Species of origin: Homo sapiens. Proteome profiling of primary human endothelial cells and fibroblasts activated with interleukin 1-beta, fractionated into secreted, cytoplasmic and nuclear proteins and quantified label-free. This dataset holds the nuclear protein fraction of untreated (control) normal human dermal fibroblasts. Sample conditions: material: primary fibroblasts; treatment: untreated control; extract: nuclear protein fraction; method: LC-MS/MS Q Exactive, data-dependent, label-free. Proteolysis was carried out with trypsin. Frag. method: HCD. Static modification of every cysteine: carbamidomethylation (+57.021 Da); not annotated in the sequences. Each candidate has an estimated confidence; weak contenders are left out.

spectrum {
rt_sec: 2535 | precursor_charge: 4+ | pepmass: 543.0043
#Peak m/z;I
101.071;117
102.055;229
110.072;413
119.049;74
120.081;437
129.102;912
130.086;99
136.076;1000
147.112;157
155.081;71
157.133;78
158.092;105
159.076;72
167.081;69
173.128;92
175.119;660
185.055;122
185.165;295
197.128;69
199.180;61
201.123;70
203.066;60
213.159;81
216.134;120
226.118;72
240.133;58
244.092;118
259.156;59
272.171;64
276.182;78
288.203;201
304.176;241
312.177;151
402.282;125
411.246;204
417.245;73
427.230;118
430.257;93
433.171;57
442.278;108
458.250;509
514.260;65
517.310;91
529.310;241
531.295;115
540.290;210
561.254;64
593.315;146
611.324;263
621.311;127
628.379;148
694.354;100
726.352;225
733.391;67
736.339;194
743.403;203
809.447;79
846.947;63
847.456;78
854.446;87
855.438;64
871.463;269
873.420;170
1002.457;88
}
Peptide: RFPGYDSESKEFN[+0.9840]AEVHR (0.99)
PTMs: deamidation on N13 | Chemical formula: C95H137N27O32 | Theoretical neutral mass: 2167.9923 Da | Precursor mass error: -1.9 ppm | Explained intensity: 55% | Backbone bonds with an ion: 12 of 17 | Source protein: Large ribosomal subunit protein uL18 (RPL5, P46777) | Organism: Homo sapiens | Precursor neutral mass: 2167.988 Da
Fragment matches:
175.119	y1
312.177	y2
411.246	y3
540.290	y4
611.324	y5
726.352	y6
873.420	y7
1002.457	y8
304.176	b2
458.250	b4
621.311	b5
736.339	b6
158.092	y1-NH3
593.315	y5-H2O
276.182	a2
430.257	a4
155.081	int(PG)
185.055	int(DS-H2O)
203.066	int(DS)
216.134	int(SK)
433.171	int(PGYD)
102.055	imm(E)
110.072	imm(H)
120.081	imm(F)
136.076	imm(Y)